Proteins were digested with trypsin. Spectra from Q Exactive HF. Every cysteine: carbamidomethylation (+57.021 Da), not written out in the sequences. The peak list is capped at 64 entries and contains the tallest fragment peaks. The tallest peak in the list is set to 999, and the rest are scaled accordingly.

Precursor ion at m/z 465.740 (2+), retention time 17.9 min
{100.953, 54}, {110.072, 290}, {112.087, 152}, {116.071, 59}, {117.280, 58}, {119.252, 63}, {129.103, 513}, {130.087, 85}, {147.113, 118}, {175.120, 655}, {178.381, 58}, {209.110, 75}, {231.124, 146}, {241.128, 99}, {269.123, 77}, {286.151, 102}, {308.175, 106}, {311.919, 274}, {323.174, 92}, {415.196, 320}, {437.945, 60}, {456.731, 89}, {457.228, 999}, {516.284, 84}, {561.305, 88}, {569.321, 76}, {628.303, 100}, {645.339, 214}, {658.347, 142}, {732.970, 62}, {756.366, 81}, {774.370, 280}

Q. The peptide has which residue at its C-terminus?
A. Arginine (R).

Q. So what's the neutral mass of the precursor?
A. Computed: 929.465 Da. Method: (m/z − 1.00728) × 2.

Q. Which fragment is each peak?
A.
175.12 y1 +R
516.28 y4 +VNQ
645.34 y5 +E
323.17 y5 2+
774.37 y6 +E
286.15 b2 +RE
415.20 b3 +E
628.30 b5 +VN
756.37 b6 +Q
269.12 b2-NH3
456.73 prec-H2O 2+
457.23 prec-NH3 2+
112.09 immonium R-NH3

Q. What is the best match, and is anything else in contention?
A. REEVNQR (confidence 98%)

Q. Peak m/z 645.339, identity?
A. The ion y5 gives the peak at m/z 645.339; it corresponds to the last 5 residues (EVNQR), charge 1+.

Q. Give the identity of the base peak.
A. m/z 457.228 is labelled prec-NH3 2+, which refers to the whole peptide after loss of ammonia.